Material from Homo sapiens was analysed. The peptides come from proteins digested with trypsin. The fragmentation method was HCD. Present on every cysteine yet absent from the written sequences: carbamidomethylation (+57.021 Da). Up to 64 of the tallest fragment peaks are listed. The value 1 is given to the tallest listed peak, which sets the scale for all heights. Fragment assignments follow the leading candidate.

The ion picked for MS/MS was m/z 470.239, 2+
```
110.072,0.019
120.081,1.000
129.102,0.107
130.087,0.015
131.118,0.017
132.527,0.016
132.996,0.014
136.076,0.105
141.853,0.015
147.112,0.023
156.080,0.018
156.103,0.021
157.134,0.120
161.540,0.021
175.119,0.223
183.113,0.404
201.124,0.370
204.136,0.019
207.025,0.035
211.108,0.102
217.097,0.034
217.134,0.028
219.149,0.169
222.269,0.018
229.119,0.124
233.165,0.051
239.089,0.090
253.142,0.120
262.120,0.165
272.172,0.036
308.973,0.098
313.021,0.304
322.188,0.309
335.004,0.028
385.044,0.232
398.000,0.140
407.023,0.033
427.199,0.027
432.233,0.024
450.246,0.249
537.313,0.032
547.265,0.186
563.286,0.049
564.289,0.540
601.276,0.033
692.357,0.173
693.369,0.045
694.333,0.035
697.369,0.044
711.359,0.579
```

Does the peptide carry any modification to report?
No, none to report.

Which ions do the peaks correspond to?
120.081 (Imm-F) | 175.119 (y1) | 201.124 (a2) | 211.108 (b2-H2O) | 229.119 (b2) | 262.120 (int(FN)) | 322.188 (y2) | 432.233 (y3-H2O) | 450.246 (y3) | 547.265 (y4-NH3) | 564.289 (y4) | 694.333 (y5-NH3) | 711.359 (y5)

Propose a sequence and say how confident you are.
EVFNQFR (confidence 99%)

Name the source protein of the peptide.
Kinesin-like protein KIF9 (KIF9, Q9HAQ2), residues 420 to 426.

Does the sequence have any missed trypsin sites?
Missed sites: 0.

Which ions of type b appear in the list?
b2.

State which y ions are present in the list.
y1, y2, y3, y4 and y5.